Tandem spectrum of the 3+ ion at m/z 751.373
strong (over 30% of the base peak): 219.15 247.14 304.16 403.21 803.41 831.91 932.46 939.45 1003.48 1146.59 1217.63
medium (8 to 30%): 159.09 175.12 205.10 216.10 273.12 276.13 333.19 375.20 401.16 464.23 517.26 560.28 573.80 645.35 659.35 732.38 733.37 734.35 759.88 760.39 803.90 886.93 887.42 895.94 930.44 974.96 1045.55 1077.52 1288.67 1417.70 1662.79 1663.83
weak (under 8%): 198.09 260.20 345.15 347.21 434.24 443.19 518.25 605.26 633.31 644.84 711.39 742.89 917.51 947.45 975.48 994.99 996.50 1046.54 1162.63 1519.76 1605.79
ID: VFGASQGSTEAATLEASKNPMR, 0.99
Modifications: none | Formula: C94H154N28O34S | Monoisotopic mass: 2251.0903 Da | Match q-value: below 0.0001
Fragment matches: 175.12 (y1), 198.09 (SQ-H2O internal), 205.10 (FG internal), 216.10 (SQ internal), 219.15 (a2), 247.14 (b2), 273.12 (SQG internal), 276.13 (FGA internal), 304.16 (b3), 347.21 (a4), 375.20 (b4), 403.21 (y3), 517.26 (y4), 573.80 (y10^2+), 644.84 (y12^2+), 645.35 (y5), 732.38 (y6), 734.35 (b8), 759.88 (y14^2+), 803.41 (y7), 831.91 (y16^2+), 886.93 (y17-H2O^2+), 887.42 (y17-NH3^2+), 895.94 (y17^2+), 930.44 (y18-H2O^2+), 932.46 (y8), 939.45 (y18^2+), 974.96 (y19^2+), 994.99 (y20-NH3^2+), 1003.48 (y20^2+), 1045.55 (y9), 1146.59 (y10), 1217.63 (y11), 1288.67 (y12), 1417.70 (y13), 1605.79 (y15), 1662.79 (y16)

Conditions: This one is from Arabidopsis thaliana. The peptides result from digestion with trypsin. Acquisition instrument: Q Exactive Plus.